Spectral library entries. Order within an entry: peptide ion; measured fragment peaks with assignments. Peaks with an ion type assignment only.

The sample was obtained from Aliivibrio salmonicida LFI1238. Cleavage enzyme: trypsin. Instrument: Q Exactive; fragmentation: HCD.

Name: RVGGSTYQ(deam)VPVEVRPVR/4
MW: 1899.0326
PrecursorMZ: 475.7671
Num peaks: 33
136.076 999 imm. Y
158.092 60 y1-NH3
169.133 293 internal VP-CO
175.119 353 y1
197.128 183 internal VP
201.123 142 internal Q(deam)V-CO
229.118 62 internal Q(deam)V
237.123 76 internal TY-CO
265.118 87 internal TY
293.113 85 internal YQ(deam)
313.708 355 y5++
317.862 112 y8+++
326.170 93 internal Q(deam)VP
370.218 98 b4
371.241 102 y3
378.229 66 y6++
427.764 125 y7++
439.240 135 b5-H2O
457.252 101 b5
467.779 99 y8-NH3++
525.825 609 y9++
530.304 212 a6
540.288 265 b6-H2O
558.299 494 b6
581.341 250 y10-H2O++
590.347 504 y10++
671.879 85 y11++
672.379 114 y11++ 13C
693.369 132 a7
721.362 171 b7
738.429 145 y6-NH3
822.407 128 a8
850.405 264 b8
Est. probability: 0.99

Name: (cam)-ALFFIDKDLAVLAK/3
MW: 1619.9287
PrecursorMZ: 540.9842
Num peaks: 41
120.081 469 imm. F
129.102 274 y1-H2O
130.086 113 y1-NH3
147.113 197 y1
157.133 36 internal LA-CO
185.128 34 internal LA
200.139 52 y2-H2O
201.123 59 y2-NH3
214.155 999 a2
218.150 218 y2
229.118 31 internal ID
233.165 185 internal LF-CO
242.150 169 b2
244.129 56 internal DK
261.159 87 internal LF
267.149 321 internal FF-CO
284.197 35 internal LAV
295.144 190 internal FF
300.155 51 internal DLA
331.234 136 y3
357.213 21 internal IDK
359.156 23 internal DKD
376.186 27 internal FID
389.217 40 b3
399.224 44 internal DLAV
408.227 34 internal LFF
429.276 32 y8++
430.303 56 y4
472.238 26 internal IDKD
486.790 43 y9++
501.339 75 y5
523.255 28 internal FFID
543.331 76 y10++
614.422 54 y6
616.865 122 y11++
690.400 132 y12++
729.450 84 y7
746.942 24 y13++
857.545 56 y8
972.572 136 y9
1085.656 74 y10
Est. probability: 0.85